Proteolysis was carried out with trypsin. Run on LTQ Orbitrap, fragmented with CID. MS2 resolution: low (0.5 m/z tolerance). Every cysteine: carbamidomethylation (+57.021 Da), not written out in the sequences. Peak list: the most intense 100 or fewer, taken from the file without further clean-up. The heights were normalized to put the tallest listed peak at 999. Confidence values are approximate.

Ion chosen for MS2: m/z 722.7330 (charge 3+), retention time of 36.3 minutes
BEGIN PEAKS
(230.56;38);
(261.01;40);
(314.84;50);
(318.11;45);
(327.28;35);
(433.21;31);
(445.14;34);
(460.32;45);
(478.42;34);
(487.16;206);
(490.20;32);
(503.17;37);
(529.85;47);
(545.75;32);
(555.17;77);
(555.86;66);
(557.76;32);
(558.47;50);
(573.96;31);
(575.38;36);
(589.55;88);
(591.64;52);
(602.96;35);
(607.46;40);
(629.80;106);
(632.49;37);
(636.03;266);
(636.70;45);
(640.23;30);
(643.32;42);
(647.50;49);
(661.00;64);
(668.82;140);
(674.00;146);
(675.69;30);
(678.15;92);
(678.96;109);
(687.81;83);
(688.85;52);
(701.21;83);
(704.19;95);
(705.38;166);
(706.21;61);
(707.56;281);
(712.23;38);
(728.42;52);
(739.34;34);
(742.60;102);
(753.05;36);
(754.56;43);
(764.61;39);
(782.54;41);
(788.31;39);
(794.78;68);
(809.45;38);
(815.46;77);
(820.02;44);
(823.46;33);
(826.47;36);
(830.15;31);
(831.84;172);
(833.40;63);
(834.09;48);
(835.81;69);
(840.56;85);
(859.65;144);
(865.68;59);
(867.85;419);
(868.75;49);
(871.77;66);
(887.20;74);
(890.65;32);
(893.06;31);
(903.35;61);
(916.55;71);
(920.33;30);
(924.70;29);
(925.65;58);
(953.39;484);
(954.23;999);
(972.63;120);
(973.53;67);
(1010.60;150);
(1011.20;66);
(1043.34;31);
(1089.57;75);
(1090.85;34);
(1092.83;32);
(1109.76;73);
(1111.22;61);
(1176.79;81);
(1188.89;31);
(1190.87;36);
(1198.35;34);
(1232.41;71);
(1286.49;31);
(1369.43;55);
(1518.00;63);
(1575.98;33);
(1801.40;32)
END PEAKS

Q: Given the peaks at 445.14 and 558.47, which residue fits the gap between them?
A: Peak-to-peak difference 113.33; matches leucine or isoleucine (L/I), residue mass 113.08.

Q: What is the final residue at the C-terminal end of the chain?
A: Lysine, written K.

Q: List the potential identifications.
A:
- FLGDAVDNPKHPFVAILGGAK, probability 99%

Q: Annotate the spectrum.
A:
445.14: y5
558.47: y6
728.42: y8
972.63: y10
487.16: y10++
1109.76: y11
782.54: y15++
831.84: y16++
867.85: y17++
953.39: y19++
636.03: y19+++
318.11: b3
433.21: b4
674.00: y20+++ or b20+++
973.53: y10 13C

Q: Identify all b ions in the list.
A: b3 and b4.